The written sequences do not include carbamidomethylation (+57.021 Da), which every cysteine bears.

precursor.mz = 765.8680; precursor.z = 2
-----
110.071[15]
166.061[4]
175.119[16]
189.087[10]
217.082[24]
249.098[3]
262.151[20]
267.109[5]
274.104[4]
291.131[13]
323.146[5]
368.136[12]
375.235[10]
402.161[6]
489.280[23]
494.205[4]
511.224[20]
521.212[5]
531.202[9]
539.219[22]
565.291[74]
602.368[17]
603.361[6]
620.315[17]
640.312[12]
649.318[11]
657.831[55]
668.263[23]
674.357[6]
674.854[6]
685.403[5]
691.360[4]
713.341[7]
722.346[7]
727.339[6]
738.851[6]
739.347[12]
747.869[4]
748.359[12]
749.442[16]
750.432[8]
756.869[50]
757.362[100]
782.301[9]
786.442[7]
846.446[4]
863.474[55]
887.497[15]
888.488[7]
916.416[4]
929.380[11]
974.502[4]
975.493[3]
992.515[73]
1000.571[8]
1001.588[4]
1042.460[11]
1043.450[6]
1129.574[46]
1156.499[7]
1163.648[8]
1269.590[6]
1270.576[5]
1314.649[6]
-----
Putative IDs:
1. SEGQHENFLNISR	99%
Elemental formula: C64H99N21O23 | Neutral mass: 1529.721 Da | Residues the ladder does not order: none
Fragment matches: precursor-NH3^2 = 757.36 | y9^2 = 565.29 | y8 = 992.52 | y7 = 863.47 | y11^2 = 657.83 | precursor-H2O^2 = 756.87 | y9 = 1129.57 | b2 = 217.08 | y4 = 489.28 | b6 = 668.26 | b5 = 539.22 | y2 = 262.15 | a5 = 511.22 | y10-H2O^2 = 620.32 | y5 = 602.37 | y1 = 175.12 | imm H = 110.07 | b8 = 929.38 | y11-NH3^2 = 649.32 | b9 = 1042.46 | a2 = 189.09 | y3 = 375.24 | b7 = 782.30 | y12^2 = 722.35 | b10 = 1156.50 | y12-H2O^2 = 713.34 | b4 = 402.16 | b11 = 1269.59 | y11 = 1314.65 | int(HE) = 267.11 | b5-H2O = 521.21 | int(GQH) = 323.15 | y8-H2O = 974.50 | b3 = 274.10 | y7-NH3 = 846.45 | int(HE-H2O) = 249.10 | y8-NH3 = 975.49

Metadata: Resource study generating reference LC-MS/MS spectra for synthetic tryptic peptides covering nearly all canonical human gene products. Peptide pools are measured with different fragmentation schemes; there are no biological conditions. The sample: run type: standard. Fragmentation mode: HCD. The peptides are synthetic standards.